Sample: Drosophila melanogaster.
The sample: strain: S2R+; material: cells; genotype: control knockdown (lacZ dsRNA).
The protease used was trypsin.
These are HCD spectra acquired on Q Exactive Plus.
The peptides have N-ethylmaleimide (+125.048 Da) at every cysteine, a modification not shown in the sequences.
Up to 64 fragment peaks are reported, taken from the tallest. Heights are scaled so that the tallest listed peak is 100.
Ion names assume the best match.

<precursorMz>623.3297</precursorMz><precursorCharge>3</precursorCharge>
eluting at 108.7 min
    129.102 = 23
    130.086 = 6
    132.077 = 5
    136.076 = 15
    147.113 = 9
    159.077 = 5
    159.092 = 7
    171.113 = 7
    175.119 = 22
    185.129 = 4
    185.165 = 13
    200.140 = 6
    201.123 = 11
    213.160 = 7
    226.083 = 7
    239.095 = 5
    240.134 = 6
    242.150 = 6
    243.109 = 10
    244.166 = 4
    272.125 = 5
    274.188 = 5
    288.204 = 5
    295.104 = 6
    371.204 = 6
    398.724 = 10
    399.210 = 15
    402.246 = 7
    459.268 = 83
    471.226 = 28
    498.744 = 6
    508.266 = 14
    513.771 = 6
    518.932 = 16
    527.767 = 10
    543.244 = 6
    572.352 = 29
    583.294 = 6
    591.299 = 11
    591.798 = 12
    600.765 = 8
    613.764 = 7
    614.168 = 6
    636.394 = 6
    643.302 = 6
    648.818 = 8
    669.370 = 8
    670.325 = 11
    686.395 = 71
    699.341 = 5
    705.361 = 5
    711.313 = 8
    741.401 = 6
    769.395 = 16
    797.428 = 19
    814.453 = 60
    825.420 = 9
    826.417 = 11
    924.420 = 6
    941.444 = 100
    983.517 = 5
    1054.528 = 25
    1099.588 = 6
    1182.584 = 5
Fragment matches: 175.119 is y1, 288.204 is y2, 402.246 is y3, 459.268 is y4, 572.352 is y5, 686.395 is y6, 814.453 is y7, 1099.588 is y10, 243.109 is b2, 399.210 is b3, 583.294 is b5, 670.325 is b6, 769.395 is b7, 826.417 is b8, 941.444 is b9, 471.226 is b9(2+), 1054.528 is b10, 527.767 is b10(2+), 1182.584 is b11, 591.798 is b11(2+), 648.818 is b12(2+), 705.361 is b13(2+), 669.370 is y6-NH3, 797.428 is y7-NH3, 226.083 is b2-NH3, 924.420 is b9-NH3, 741.401 is a7, 171.113 is internal-IG, 242.150 is internal-IQ, 272.125 is internal-PSS, 543.244 is internal-PSSVGD
Peptide matches:
- NQRPSSVGDIQNIGNLR - 99%
Molecular formula: C76H130N28O27 | Explained intensity: 70% | Bonds covered: 14 of 16 | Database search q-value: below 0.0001 | Source protein: Poly [ADP-ribose] polymerase (Parp, P35875) | Position in protein: 58-74 | Protein's organism: Drosophila melanogaster | Observed mass: 1866.967 Da | Order not shown by the fragments: N1-Q2, P4-S5